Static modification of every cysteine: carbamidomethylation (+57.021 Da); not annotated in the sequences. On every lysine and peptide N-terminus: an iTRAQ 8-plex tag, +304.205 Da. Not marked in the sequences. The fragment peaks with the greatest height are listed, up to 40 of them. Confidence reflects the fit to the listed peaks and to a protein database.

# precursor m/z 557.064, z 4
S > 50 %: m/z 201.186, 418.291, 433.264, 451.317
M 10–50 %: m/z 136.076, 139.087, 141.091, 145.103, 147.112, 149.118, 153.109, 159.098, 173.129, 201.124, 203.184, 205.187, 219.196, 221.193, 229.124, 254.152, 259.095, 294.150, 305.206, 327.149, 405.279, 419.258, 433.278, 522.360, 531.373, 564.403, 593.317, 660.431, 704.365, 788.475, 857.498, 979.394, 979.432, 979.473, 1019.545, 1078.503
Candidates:
1. QCQEEVASLQAILK: 0.90
Intensity explained: 20% | Cleavages seen: 5 of 13 | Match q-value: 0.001 | Source protein: Rab GTPase-binding effector protein 2 (RABEP2, A0ABI7Z842) | Taxon: Felis catus | Precursor neutral mass: 2224.227 Da
Fragment matches: 451.317 y1, 564.403 y2, 433.278 b1, 979.432 b5, 1078.503 b6, 405.279 a1

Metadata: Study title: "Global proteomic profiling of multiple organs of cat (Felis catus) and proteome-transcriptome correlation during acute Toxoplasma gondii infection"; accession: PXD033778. Sample species: Felis catus. Sample conditions: time: 7 days post-infection. Digested with trypsin. MS used: TripleTOF 5600.